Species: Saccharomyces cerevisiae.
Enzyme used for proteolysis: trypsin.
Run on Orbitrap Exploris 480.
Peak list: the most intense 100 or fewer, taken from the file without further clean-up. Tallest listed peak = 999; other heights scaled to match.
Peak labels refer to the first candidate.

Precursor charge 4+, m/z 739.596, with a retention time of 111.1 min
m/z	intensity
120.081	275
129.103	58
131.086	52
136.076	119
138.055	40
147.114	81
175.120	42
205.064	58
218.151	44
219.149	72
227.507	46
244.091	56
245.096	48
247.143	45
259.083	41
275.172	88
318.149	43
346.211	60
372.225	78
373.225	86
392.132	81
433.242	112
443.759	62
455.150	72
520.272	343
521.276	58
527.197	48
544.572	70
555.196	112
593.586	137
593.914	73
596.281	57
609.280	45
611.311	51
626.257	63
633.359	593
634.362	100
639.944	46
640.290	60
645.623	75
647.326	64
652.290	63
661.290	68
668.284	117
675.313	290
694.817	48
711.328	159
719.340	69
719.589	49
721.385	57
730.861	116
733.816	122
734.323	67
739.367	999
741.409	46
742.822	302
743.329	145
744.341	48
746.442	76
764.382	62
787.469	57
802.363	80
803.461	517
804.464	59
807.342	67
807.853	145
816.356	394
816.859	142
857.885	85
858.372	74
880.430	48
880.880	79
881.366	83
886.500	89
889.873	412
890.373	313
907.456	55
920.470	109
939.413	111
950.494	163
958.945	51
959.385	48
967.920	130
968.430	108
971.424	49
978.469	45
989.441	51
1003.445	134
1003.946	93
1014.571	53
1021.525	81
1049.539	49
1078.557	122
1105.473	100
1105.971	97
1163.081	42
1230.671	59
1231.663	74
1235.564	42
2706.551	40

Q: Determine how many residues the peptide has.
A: 28 residues long.

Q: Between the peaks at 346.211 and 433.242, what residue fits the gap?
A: Measured gap 87.031 versus residue mass 87.032: a match to serine (S).

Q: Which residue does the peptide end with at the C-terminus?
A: Lysine (K)

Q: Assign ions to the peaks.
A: 147.11 [y1]; 218.15 [y2]; 275.17 [y3]; 346.21 [y4]; 433.24 [y5]; 520.27 [y6]; 633.36 [y7]; 746.44 [y8]; 803.46 [y9]; 950.49 [y10]; 1021.53 [y11]; 1078.56 [y12]; 978.47 [y19²⁺]; 244.09 [b2]; 661.29 [b12²⁺]; 742.82 [b13²⁺]; 816.36 [b14²⁺]; 544.57 [b14³⁺]; 889.87 [b15²⁺]; 593.59 [b15³⁺]; 939.41 [b16²⁺]; 967.92 [b17²⁺]; 645.62 [b17³⁺]; 1003.45 [b18²⁺]; 1105.47 [b20²⁺]; 129.10 [y1-H2O]; 886.50 [y10-CH4SO]; 455.15 [b4-H2O]; 652.29 [b12-H2O²⁺]; 733.82 [b13-H2O²⁺]; 807.34 [b14-H2O²⁺]; 807.85 [b14-NH3²⁺]; 880.88 [b15-H2O²⁺]; 881.37 [b15-NH3²⁺]; 205.06 [int M[Oxidation]G]; 318.15 [int M[Oxidation]GL]; 120.08 [immonium F]; 136.08 [immonium Y]; 521.28 [y6 M+1]; 634.36 [y7 M+1]; 734.32 [b13-H2O²⁺ M+1]; 743.33 [b13²⁺ M+1]; 804.46 [y9 M+1]; 816.86 [b14²⁺ M+1]; 890.37 [b15²⁺ M+1]; 1003.95 [b18²⁺ M+1]; 1105.97 [b20²⁺ M+1]

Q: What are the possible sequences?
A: {"ENNDADKGRSYAYFM[Oxidation]VGAM[Oxidation]GLLSSAGAK": 0.99}

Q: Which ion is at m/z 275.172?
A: The signal at m/z 275.172 corresponds to y3, namely the last 3 residues (GAK), charge 1+.

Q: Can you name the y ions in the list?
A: y1, y2, y3, y4, y5, y6, y7, y8, y9, y10, y11, y12 and y19.

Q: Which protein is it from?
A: Cytochrome b-c1 complex subunit Rieske, mitochondrial (RIP1, P08067), residues 45 to 72.